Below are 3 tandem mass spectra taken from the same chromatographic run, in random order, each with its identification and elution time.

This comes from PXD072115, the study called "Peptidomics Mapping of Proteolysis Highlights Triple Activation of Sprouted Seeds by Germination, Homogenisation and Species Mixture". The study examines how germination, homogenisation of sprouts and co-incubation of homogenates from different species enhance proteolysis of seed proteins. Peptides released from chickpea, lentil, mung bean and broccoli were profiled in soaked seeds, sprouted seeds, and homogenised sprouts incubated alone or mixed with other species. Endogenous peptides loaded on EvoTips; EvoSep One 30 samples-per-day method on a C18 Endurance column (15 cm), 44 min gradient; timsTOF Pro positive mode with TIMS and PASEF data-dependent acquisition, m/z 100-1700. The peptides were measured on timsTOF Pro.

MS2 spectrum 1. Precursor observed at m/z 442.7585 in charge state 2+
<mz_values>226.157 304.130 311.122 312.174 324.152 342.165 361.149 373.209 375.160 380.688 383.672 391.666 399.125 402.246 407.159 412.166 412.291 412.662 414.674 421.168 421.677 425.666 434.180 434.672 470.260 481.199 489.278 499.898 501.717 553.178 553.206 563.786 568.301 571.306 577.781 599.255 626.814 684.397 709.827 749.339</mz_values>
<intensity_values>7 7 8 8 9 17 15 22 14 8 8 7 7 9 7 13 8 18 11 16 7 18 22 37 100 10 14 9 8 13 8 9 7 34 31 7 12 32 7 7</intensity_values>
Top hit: SIITPPEK [99%]
Annotation: 373.21 -> y3, 470.26 -> y4, 571.31 -> y5, 684.40 -> y6
Elution time: 16.9 minutes

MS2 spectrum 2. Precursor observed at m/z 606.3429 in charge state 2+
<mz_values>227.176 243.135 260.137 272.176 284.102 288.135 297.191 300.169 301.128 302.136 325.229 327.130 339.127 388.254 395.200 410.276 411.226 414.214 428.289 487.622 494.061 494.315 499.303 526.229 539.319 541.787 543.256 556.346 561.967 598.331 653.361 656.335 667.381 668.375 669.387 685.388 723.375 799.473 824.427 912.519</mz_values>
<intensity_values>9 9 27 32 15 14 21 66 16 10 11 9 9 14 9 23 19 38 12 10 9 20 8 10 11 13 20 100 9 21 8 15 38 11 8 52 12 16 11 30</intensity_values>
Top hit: IWNIEPAKLQ [99%]
Annotation: 243.14 -> y2-NH3, 272.18 -> a2, 297.19 -> int(PAK), 300.17 -> b2, 301.13 -> int(WN), 388.25 -> y3, 410.28 -> int(PAKL), 411.23 -> int(IEPA), 414.21 -> b3, 539.32 -> y5-NH3, 543.26 -> int(WNIE), 556.35 -> y5, 656.34 -> b5, 667.38 -> y6-H2O, 685.39 -> y6, 824.43 -> b7, 912.52 -> y8
Elution time: 31.4 minutes

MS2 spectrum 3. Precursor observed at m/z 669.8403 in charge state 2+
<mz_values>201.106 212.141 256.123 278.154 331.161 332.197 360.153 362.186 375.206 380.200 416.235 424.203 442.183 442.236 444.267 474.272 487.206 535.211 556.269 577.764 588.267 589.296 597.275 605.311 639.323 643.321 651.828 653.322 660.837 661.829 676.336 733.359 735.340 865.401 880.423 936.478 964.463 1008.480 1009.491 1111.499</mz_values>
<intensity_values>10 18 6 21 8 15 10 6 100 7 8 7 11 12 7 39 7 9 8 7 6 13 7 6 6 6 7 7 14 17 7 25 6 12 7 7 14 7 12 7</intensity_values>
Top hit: KTTQFGSDVPMK [99%]
Annotation: 212.14 -> b2-H2O, 278.15 -> y2, 331.16 -> int(TTQ), 375.21 -> y3, 424.20 -> b8-H2O²⁺, 442.24 -> b4-NH3, 474.27 -> y4, 588.27 -> b11-NH3²⁺, 589.30 -> y5, 597.28 -> y11-NH3²⁺, 660.84 -> prec-H2O²⁺, 676.34 -> y6, 733.36 -> y7, 865.40 -> b8, 880.42 -> y8, 936.48 -> a9, 964.46 -> b9, 1008.48 -> y9
Elution time: 16.5 minutes